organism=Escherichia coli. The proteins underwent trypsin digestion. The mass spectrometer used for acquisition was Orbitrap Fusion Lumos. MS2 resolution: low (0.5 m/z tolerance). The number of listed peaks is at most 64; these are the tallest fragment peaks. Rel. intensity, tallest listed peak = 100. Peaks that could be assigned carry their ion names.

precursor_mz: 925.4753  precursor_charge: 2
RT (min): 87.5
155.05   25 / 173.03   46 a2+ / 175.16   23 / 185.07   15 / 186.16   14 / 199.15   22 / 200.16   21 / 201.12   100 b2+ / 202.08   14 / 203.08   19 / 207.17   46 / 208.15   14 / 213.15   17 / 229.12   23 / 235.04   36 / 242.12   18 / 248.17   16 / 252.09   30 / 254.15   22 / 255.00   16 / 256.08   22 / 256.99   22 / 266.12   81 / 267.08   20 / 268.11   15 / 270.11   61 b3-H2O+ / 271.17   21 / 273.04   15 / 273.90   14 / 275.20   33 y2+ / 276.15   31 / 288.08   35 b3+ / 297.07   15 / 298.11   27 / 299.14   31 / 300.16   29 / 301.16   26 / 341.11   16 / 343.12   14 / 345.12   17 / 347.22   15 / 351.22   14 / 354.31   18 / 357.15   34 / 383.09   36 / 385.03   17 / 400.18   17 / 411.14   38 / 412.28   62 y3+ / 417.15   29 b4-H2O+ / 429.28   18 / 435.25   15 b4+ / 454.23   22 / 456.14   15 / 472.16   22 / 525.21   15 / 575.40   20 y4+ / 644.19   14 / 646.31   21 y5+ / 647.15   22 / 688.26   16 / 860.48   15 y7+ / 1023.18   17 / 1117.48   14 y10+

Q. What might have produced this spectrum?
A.
1. AESFQAVADATLAYHKK 0.99

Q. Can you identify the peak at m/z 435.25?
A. For m/z 435.25, the assignment is b4+: the first 4 residues (AESF), charge 1+.

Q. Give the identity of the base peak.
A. That's b2+ at m/z 201.12, in other words the first 2 residues (AE), charge 1+.